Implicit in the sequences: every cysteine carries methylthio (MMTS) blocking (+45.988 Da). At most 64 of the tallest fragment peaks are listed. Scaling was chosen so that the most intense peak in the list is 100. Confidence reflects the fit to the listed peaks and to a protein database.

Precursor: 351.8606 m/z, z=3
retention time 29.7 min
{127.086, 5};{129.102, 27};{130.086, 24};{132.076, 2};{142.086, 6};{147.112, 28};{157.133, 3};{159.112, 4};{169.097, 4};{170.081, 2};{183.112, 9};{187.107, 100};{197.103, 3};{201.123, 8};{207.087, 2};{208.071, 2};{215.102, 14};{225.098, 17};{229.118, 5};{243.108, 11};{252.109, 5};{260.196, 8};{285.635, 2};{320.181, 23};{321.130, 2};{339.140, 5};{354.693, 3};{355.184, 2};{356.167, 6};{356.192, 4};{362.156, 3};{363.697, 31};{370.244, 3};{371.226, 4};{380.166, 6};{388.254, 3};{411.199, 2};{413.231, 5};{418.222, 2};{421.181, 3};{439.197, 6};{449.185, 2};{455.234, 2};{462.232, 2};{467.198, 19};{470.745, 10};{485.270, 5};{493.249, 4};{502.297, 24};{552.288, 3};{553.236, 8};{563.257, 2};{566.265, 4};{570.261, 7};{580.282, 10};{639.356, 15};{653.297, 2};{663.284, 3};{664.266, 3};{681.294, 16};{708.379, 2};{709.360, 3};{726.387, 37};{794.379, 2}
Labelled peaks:
y1 147.112
y2 260.196
y3 388.254
y4 502.297
y5 639.356
y5^2 320.181
y6 726.387
y6^2 363.697
y7^2 413.231
y8^2 470.745
b2 229.118
b7 794.379
y1-H2O 129.102
y1-NH3 130.086
y3-H2O 370.244
y3-NH3 371.226
y4-NH3 485.270
y6-H2O 708.379
y6-NH3 709.360
y6-H2O^2 354.693
y6-NH3^2 355.184
y8-NH3^2 462.232
a2 201.123
int(VS-CO) 159.112
int(VS-H2O) 169.097
int(VS) 187.107
int(SH-CO) 197.103
int(SH-H2O) 207.087
int(DV) 215.102
int(SH) 225.098
int(NQ) 243.108
int(HN) 252.109
int(SHN-H2O) 321.130
int(SHN) 339.140
int(NQI) 356.192
int(HNQ) 380.166
int(SHNQ) 467.198
int(HNQI) 493.249
Peptide: LDVSHNQIK
Assignment confidence: 99%
Not ruled out: nothing close
Precursor error: -1.4 ppm
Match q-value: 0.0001
Measured neutral mass: 1052.560 Da
Residues the ladder does not order: none

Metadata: Organism: Marchantia polymorpha. Peptides were generated by digestion with trypsin. Instrument: Orbitrap Exploris 480; fragmentation: HCD.